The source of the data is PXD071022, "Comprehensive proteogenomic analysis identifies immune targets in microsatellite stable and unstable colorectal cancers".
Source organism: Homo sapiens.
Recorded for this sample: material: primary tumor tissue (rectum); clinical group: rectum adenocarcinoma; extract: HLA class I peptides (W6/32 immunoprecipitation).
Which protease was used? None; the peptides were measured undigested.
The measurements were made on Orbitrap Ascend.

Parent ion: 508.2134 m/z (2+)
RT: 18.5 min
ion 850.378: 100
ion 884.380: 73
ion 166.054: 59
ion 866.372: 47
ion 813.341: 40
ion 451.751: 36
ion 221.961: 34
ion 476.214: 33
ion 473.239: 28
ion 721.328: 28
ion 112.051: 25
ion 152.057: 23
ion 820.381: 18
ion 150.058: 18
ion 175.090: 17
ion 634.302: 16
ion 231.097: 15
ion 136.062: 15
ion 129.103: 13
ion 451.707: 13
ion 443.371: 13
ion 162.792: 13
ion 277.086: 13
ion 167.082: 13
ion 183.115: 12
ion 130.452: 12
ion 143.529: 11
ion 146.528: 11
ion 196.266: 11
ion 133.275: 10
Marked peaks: y1 = 166.054; y7 = 813.341; y8 = 884.380; b6 = 634.302; b7 = 721.328; b8 = 850.378; y2-CH4SO = 231.097; y2-H2O = 277.086; y8-CH4SO = 820.381; y8-H2O = 866.372; a2 = 175.090; p-CH4SO^2+ = 476.214
Sequence: MASRTSSEM[+15.9949] (0.99)
Modifications: oxidation on M9 | Molecular formula: C37H66N12O17S2 | Precursor error: +1.2 ppm | Intensity explained: 60% | Bonds covered: 5 of 8 | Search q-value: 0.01 | From protein: Thioredoxin-interacting protein (TXNIP, Q9H3M7) | Protein positions: 309-317 | Taxon: Homo sapiens | Order taken from the database: S3-S6